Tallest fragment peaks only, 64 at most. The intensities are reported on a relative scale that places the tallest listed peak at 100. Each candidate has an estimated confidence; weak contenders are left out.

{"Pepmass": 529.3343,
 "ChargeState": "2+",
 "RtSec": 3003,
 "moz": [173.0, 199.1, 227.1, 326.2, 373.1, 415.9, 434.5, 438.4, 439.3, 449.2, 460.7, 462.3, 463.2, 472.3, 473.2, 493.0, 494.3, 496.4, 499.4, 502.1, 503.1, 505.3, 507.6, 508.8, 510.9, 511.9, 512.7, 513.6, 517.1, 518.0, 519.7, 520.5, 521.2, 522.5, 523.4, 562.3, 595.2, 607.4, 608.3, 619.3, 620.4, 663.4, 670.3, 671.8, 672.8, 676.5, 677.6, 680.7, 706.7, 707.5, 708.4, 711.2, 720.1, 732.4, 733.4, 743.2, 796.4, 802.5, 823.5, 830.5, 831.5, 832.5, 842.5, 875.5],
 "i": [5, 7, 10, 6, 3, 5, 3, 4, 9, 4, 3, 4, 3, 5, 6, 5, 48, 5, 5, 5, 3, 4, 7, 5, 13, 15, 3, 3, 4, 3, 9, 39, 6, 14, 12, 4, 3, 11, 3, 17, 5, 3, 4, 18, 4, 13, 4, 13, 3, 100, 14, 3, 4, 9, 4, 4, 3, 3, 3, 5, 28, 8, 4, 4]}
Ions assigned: 449.2 y5; 562.3 y6; 619.3 y7; 732.4 y8; 831.5 y9; 227.1 b2; 326.2 b3; 439.3 b4; 496.4 b5; 199.1 a2; 520.5 precursor-H2O 2+; 620.4 y7 isotope; 733.4 y8 isotope; 832.5 y9 isotope
Proposed peptide: IIVLGLSSGAK - 98%
Formula: C48H88N12O14; Theoretical neutral mass: 1056.6543 Da; Mass error: -0.2 ppm; Measured neutral mass: 1056.654 Da; Stretches of unproven order: S7-K11

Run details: Cleavage enzyme: trypsin. Method used for fragmentation: CID. Fragments were measured at unit resolution, so match them within 0.5 m/z.